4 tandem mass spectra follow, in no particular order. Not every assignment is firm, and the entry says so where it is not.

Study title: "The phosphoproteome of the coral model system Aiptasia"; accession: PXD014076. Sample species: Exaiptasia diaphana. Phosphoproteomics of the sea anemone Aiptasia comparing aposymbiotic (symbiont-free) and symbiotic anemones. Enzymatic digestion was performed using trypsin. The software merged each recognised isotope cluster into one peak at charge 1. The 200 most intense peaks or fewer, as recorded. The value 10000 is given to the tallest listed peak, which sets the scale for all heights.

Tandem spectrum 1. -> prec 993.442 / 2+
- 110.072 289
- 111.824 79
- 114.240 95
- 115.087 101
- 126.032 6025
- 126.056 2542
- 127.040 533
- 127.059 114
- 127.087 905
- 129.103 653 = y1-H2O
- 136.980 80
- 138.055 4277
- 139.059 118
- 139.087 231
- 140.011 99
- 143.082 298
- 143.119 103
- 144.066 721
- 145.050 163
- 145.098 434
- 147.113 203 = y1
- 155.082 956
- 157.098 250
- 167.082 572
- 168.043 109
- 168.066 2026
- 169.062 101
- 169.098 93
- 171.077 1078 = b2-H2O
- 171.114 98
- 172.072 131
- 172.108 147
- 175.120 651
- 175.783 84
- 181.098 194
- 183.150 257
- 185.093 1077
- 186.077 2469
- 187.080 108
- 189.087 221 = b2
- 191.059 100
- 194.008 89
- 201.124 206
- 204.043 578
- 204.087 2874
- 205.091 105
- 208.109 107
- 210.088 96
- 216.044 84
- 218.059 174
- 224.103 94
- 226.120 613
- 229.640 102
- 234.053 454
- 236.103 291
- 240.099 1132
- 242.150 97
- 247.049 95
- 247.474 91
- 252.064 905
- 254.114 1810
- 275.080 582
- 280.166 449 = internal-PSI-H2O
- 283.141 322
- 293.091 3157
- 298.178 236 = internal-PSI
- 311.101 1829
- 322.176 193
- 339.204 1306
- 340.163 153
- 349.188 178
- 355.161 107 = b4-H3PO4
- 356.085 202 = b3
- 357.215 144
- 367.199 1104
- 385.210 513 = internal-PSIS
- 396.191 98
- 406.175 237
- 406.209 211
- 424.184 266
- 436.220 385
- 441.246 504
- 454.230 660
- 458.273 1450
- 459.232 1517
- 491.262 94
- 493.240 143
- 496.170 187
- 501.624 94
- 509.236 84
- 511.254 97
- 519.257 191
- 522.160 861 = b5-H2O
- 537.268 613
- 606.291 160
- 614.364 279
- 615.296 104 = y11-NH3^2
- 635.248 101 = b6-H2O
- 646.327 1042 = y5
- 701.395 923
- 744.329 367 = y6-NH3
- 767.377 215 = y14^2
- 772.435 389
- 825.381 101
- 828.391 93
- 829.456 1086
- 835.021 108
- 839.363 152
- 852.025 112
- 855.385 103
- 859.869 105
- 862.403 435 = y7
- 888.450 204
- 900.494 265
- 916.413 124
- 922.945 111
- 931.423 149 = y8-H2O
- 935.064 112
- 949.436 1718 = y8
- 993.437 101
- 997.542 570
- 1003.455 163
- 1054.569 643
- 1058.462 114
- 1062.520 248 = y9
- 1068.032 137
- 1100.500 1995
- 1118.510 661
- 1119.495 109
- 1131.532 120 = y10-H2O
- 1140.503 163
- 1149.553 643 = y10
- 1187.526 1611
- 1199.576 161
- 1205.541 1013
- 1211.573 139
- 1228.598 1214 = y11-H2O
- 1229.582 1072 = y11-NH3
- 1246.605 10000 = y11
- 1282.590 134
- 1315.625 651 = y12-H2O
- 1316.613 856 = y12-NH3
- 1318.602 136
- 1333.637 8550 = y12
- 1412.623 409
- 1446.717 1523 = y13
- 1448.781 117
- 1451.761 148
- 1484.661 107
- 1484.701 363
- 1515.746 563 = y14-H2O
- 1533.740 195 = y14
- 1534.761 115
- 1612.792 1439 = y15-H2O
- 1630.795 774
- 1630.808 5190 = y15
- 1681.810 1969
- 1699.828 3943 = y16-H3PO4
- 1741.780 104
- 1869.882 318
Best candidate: STS(+79.97)PSISPSLSTDRNNDK [good, 90%]; or S(+79.97)TSPSISPSLSTDRNNDK [speculative, 5%]
The peaks do not settle the modification site.

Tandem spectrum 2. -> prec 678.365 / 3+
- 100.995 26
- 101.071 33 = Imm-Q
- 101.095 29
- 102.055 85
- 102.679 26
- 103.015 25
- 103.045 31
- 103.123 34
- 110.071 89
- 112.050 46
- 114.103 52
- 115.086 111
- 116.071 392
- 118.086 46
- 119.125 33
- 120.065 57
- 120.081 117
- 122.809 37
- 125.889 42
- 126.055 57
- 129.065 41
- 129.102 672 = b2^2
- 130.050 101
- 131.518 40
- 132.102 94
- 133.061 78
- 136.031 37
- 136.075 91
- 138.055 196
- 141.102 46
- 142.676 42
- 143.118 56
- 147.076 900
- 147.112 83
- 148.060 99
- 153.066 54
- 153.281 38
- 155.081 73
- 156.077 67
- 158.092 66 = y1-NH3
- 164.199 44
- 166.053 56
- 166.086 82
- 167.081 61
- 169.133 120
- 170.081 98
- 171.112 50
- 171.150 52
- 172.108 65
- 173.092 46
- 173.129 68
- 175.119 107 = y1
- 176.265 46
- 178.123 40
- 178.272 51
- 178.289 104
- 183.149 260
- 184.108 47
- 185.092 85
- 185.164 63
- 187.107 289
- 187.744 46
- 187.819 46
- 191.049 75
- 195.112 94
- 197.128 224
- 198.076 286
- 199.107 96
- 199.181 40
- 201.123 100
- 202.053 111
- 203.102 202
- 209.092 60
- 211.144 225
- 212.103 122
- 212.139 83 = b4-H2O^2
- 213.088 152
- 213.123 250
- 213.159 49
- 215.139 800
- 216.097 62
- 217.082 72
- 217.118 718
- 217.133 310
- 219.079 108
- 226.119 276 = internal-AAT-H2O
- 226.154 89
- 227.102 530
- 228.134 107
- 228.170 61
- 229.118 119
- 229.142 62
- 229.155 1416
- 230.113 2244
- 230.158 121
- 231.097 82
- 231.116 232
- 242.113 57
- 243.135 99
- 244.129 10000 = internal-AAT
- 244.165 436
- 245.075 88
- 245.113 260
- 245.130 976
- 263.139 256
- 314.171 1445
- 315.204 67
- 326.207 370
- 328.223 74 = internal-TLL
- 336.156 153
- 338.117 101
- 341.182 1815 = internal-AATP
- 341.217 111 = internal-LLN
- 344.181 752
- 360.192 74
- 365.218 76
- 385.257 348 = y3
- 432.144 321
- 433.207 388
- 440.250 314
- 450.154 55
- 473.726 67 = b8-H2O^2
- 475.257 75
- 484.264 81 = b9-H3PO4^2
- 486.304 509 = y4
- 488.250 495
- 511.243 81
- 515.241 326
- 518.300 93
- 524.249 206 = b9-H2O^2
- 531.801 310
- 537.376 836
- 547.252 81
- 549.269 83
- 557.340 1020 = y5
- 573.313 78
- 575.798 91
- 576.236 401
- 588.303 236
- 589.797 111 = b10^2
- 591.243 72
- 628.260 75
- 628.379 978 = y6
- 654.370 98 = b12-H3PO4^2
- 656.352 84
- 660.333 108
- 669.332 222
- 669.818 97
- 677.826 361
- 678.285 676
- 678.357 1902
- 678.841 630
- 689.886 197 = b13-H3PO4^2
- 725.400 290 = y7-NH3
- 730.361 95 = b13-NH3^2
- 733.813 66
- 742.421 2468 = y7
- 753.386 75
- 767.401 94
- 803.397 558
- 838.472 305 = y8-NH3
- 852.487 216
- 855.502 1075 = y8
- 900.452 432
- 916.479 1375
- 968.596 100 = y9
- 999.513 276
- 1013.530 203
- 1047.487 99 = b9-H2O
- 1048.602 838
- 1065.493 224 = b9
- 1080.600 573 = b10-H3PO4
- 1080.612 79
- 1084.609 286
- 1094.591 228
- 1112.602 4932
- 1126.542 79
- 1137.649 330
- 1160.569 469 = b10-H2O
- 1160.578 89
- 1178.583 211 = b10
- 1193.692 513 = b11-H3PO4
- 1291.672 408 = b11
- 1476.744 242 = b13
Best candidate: KKPSLDQS(+79.97)TLLNAATPIR [tentative, 50%]; or KKPS(+79.97)LDQSTLLNAATPIR [tentative, 40%]
The peaks do not settle the modification site.

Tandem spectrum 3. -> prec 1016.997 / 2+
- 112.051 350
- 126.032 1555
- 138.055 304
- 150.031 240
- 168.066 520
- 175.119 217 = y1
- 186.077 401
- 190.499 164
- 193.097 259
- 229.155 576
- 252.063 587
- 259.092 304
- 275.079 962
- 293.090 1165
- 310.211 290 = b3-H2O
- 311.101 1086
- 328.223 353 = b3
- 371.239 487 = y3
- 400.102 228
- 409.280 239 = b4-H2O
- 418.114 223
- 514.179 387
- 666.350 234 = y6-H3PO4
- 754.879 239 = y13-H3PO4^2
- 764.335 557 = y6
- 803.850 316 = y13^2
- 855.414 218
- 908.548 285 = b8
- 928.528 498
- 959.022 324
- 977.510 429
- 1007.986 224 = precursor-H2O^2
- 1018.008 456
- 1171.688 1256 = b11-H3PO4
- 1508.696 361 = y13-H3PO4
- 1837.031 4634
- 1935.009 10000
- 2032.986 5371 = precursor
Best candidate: IITVPVERPPS(+79.97)PES(+79.97)PVR [good, 90%]

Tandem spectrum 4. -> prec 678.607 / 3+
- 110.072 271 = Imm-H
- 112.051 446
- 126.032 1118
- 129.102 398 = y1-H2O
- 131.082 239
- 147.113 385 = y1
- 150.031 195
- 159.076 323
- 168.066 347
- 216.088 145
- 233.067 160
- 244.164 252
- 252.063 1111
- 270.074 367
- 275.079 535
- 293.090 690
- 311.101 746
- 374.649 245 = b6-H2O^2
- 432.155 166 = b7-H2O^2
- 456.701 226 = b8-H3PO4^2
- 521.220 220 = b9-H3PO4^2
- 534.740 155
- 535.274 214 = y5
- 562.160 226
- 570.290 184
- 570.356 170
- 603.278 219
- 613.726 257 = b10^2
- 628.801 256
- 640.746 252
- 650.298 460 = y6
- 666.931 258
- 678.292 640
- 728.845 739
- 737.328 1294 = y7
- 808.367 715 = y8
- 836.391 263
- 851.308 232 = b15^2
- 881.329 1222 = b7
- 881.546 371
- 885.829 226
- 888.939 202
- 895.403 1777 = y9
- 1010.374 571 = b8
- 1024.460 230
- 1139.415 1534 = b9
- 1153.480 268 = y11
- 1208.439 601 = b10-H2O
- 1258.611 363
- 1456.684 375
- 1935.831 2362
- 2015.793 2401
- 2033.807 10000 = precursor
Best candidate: HGRS(+79.97)FTDEESASDSDSVK [fair, 80%]; or HGRSFT(+79.97)DEESASDSDSVK [speculative, 15%]
The peaks do not settle the modification site.